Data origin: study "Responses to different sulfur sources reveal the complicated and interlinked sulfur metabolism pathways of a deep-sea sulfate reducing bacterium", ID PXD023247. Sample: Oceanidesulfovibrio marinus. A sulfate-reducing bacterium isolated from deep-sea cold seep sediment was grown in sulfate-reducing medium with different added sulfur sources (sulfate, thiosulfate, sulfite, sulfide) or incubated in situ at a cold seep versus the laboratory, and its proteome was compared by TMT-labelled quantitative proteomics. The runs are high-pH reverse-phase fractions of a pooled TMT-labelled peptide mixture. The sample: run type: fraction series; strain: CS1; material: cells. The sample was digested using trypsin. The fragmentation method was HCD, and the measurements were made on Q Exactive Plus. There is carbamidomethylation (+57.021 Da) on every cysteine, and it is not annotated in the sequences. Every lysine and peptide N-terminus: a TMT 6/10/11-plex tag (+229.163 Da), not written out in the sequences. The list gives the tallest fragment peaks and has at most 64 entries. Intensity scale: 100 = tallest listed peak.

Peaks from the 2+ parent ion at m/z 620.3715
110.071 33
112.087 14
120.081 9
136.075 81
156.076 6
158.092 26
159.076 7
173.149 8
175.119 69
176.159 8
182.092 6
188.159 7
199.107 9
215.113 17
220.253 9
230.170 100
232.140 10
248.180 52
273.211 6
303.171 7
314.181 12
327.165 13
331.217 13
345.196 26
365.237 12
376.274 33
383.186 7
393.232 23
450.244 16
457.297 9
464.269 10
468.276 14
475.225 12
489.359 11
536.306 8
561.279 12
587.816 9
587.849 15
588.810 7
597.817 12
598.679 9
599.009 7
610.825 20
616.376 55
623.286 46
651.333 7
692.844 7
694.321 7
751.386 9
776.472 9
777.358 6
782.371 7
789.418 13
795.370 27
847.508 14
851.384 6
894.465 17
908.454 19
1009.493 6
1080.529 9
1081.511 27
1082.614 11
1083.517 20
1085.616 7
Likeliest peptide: YAGTEIK
Assignment confidence: very likely, 95%
Molecular formula: C51[13C]8H96N10[15N]2O16
Mass error: +0.7 ppm
Intensity explained: 27%
Cleavages seen: 4 of 6
Order taken from the database: G3-E5
Matched peaks:
136.08,immonium Y
230.17,tag ion
365.24,a1
376.27,y1
393.23,b1
464.27,b2
489.36,y2
751.39,b5
776.47,y5
847.51,y6